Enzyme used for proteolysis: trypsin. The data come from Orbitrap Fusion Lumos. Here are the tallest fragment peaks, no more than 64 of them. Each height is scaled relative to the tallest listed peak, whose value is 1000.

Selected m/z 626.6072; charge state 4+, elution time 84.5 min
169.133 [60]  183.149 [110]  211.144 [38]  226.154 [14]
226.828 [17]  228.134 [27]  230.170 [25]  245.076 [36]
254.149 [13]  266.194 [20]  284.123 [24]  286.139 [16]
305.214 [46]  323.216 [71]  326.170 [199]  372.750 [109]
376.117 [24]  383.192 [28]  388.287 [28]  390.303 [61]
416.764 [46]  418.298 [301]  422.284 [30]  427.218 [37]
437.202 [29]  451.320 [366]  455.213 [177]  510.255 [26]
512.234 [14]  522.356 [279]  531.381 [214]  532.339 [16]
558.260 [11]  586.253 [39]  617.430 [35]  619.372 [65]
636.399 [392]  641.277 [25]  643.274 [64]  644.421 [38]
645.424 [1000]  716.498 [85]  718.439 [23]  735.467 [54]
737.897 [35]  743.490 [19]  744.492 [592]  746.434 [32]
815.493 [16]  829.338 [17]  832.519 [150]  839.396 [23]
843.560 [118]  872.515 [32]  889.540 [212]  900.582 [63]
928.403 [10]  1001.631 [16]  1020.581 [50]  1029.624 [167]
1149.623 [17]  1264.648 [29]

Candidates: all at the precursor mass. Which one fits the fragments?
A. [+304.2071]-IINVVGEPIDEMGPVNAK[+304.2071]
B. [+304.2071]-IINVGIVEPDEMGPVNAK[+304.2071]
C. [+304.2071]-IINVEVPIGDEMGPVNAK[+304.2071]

A fits best. The matched b and y ions number 18 for A, 14 for B and 14 for C.

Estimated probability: 99%
Marked peaks:
ion	m/z
y1	451.320
y2	522.356
y3	636.399
y4	735.467
y5	832.519
y5++	416.764
y6	889.540
y7	1020.581
y8	1149.623
y9	1264.648
y11++	737.897
b1	418.298
b2	531.381
b3	645.424
b4	744.492
b5	843.560
b6	900.582
b7	1029.624
y3-NH3	619.372
y4-NH3	718.439
y5-NH3	815.493
y6-NH3	872.515
a1	390.303
a3	617.430
a4	716.498
a7	1001.631
PI-CO internal	183.149
PI internal	211.144
IN internal	228.134
DE internal	245.076
GPV internal	254.149
GEP internal	284.123
VGE internal	286.139
PID internal	326.170
DEM internal	376.117
VGEP internal	383.192
EPID internal	455.213
PIDEM internal	586.253
PIDEMG internal	643.274
tag ion	305.214